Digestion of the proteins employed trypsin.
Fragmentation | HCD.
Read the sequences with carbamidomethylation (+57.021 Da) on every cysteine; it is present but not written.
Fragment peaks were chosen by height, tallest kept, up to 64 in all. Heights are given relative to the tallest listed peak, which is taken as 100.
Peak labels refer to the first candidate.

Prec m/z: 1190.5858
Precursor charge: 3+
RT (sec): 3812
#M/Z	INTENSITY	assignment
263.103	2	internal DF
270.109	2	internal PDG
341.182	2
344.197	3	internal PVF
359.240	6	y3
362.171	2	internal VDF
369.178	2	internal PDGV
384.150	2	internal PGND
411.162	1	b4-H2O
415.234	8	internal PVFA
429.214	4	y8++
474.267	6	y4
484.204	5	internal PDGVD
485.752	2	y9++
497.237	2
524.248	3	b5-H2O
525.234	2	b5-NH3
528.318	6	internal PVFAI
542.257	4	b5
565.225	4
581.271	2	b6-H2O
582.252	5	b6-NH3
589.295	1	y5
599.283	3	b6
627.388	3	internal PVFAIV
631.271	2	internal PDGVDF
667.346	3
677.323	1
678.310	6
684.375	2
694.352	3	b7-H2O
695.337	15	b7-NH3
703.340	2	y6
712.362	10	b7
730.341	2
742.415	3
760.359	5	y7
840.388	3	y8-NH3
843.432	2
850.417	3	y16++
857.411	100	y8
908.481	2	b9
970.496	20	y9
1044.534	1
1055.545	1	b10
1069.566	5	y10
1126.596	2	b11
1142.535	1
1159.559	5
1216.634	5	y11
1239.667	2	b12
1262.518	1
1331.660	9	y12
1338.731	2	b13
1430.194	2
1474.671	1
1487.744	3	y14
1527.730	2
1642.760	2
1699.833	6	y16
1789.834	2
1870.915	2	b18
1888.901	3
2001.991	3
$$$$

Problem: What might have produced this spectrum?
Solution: EANNLGIPVFAIVDTNSDPDGVDFVIPGNDDAIR
Conf.: confident

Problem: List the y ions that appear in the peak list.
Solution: y3, y4, y5, y6, y7, y8, y9, y10, y11, y12, y14 and y16.

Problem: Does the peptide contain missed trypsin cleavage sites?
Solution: None present.

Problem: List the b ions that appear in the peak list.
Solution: b5, b6, b7, b9, b10, b11, b12, b13 and b18.

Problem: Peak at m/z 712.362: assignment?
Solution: m/z 712.362 is assigned as b7, that is, the first 7 residues (EANNLGI), charge 1+.